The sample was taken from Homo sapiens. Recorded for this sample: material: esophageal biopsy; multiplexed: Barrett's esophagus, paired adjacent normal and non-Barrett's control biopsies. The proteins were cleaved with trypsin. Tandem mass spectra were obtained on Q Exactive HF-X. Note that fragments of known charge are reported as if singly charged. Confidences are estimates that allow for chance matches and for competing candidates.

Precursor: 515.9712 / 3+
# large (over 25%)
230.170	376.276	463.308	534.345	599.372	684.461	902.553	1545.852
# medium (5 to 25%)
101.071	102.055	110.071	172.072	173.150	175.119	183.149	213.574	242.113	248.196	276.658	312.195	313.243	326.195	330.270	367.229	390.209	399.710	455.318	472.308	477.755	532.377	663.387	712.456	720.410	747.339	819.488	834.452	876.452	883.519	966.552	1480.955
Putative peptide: K[+229.1629]PSGLNGEASK[+229.1629] - confident
Formula: C61[13C]8H118N16[15N]2O21 | Theoretical neutral mass: 1544.8928 Da | Mass error: -0.7 ppm | Bonds covered: 8 of 10 | Precursor neutral mass: 1544.892 Da
Labelled peaks: 102.06 -> E immonium, 230.17 -> whole tag, 242.11 -> internal PSG, 330.27 -> a1, 376.28 -> y1, 455.32 -> b2, 463.31 -> y2, 534.35 -> y3, 599.37 -> b4, 663.39 -> y4, 684.46 -> a5, 712.46 -> b5, 720.41 -> y5, 834.45 -> y6, 883.52 -> b7